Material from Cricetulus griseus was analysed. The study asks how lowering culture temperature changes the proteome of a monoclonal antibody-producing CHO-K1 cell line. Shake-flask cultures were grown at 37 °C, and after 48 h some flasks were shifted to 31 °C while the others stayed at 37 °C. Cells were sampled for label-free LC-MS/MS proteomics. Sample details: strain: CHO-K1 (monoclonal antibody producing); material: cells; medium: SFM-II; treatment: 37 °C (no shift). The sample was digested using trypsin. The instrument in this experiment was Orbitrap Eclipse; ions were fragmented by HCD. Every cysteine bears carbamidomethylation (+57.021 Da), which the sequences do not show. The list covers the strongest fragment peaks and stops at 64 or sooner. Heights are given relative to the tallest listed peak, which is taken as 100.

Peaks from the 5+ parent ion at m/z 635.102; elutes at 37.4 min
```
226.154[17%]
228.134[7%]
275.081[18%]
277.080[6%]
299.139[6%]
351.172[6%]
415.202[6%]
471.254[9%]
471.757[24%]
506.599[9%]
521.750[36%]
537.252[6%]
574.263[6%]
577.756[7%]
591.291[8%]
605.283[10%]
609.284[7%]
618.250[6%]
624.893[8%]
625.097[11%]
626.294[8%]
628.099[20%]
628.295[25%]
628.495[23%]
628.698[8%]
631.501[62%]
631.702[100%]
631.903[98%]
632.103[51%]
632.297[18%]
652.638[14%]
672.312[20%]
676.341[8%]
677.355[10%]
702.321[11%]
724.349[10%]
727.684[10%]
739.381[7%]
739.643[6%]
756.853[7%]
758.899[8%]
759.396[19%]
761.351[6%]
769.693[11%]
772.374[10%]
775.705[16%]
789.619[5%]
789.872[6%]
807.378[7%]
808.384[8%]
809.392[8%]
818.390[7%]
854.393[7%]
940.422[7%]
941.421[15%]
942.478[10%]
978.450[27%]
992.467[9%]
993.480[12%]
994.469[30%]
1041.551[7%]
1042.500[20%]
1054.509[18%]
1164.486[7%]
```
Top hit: QPLHDQQGSPKPGEESLSDRESQHKDEL
Match probability: 90%
Mods: none | Calculated mass: 3170.4865 Da | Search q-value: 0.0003 | Measured neutral mass: 3170.474 Da
Peak assignments: b6-18^2 at 351.172, b7-18^2 at 415.202, b5-17 at 574.263, b5 at 591.291, parent-18^5 at 631.501, parent-17^5 at 631.702, parent-17^5+i at 631.903, parent-17^5+2i at 632.103, y17^3 at 652.638, y11^2 at 672.312, b6-17 at 702.321, y19^3 at 727.684, y13^2 at 772.374, y21^3 at 775.705, y22^3 at 818.390, y17^2 at 978.450, y18^2 at 1042.500